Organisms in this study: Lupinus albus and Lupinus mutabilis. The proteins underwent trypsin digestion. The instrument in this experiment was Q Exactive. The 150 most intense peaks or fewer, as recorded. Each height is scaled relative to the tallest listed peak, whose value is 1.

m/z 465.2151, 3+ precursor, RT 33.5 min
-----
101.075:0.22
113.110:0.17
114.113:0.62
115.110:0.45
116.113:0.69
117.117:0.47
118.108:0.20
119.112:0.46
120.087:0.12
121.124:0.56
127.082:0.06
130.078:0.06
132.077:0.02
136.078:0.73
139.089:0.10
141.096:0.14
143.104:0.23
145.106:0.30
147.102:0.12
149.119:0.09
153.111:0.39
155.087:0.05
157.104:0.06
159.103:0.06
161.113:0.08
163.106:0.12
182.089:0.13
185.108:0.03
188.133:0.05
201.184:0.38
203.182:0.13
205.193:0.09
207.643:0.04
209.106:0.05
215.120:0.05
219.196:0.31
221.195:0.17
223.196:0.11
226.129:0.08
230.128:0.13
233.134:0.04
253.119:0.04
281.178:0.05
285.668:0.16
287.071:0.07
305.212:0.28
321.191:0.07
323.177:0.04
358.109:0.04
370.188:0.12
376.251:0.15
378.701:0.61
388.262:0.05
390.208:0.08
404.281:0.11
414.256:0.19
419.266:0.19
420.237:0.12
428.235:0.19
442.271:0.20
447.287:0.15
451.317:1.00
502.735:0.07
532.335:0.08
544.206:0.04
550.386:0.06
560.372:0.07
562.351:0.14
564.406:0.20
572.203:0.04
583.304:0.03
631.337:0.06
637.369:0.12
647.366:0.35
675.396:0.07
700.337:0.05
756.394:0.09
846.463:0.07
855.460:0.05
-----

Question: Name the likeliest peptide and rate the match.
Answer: {"[+304.2054]-HQADVC[+45.9877]HAY": "98%"}

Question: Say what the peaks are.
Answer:
136.078: immonium Y
116.113: reporter ion
114.113: reporter ion
378.701: b4++
117.117: reporter ion
119.112: reporter ion
115.110: reporter ion
305.212: cleaved tag
118.108: reporter ion
442.271: b1
428.235: b5++
113.110: reporter ion
285.668: b2++
370.188: b4-NH3++
756.394: b4
502.735: b6++
321.191: b3++
855.460: b5
253.119: y2

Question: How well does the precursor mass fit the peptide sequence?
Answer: From the calculated m/z, 465.2147, an error of +1.0 ppm follows.

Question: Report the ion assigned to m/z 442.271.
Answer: m/z 442.271 corresponds to b1, i.e. the first residue (H), charge 1+.

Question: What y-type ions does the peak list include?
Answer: y2.

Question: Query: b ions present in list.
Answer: b1, b2, b3, b4, b5 and b6.